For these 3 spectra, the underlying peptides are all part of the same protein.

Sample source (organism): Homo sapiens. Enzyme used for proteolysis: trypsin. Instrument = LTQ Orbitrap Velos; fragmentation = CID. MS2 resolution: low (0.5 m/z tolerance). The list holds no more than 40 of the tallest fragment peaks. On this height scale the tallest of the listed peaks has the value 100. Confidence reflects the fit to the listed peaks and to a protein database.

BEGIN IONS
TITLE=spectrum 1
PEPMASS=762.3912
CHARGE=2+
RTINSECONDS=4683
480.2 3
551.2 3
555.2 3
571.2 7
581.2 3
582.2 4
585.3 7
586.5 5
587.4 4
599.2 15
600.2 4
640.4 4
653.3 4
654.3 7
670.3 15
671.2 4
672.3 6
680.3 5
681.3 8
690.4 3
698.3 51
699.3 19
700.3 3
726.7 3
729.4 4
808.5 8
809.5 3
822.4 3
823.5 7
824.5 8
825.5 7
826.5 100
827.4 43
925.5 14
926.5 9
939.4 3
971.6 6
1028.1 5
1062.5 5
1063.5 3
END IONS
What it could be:
* FADQHVPGSPFSVK(+8) (very high)
Peak labels: 585.3 = y5; 672.3 = y6; 729.4 = y7; 826.5 = y8; 925.5 = y9; 1062.5 = y10; 653.3 = y12++; 599.2 = b5; 698.3 = b6; 939.4 = b9; 654.3 = y6-H2O; 808.5 = y8-H2O; 581.2 = b5-H2O; 582.2 = b5-NH3; 680.3 = b6-H2O; 681.3 = b6-NH3; 571.2 = a5; 670.3 = a6; 600.2 = b5 iso1; 699.3 = b6 iso1; 827.4 = y8 iso1; 926.5 = y9 iso1; 1063.5 = y10 iso1

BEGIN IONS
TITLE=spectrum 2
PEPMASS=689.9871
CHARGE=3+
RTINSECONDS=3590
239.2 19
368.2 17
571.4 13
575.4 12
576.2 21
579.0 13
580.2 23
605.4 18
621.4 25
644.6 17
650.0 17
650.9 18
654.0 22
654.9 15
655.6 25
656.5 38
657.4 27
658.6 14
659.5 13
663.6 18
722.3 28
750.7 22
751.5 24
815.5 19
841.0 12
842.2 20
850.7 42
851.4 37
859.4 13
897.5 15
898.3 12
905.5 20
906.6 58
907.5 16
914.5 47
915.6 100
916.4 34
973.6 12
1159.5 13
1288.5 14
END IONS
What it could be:
* THEAEIVEGENHTYC(cam)IR(+10) (very high)
Peak labels: 621.4 = y4; 722.3 = y5; 859.4 = y6; 973.6 = y7; 1159.5 = y9; 580.2 = y9++; 1288.5 = y10; 815.5 = y13++; 850.7 = y14++; 915.6 = y15++; 656.5 = y16+++; 239.2 = b2; 368.2 = b3; 605.4 = b11++; 571.4 = y9-H2O++; 906.6 = y15-H2O++

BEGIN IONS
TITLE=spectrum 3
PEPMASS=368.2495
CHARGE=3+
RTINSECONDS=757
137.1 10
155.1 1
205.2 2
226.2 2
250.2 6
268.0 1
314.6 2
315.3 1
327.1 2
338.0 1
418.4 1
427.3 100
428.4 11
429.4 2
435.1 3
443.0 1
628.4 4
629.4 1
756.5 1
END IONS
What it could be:
* LK(+8)PGAPLR(+10)PK(+8) (very high)
Peak labels: 155.1 = y1; 628.4 = y5; 314.6 = y5++; 756.5 = y7; 427.3 = y8++; 250.2 = b2; 137.1 = y1-H2O; 629.4 = y5 iso1

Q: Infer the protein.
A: Filamin-A (FLNA, P21333).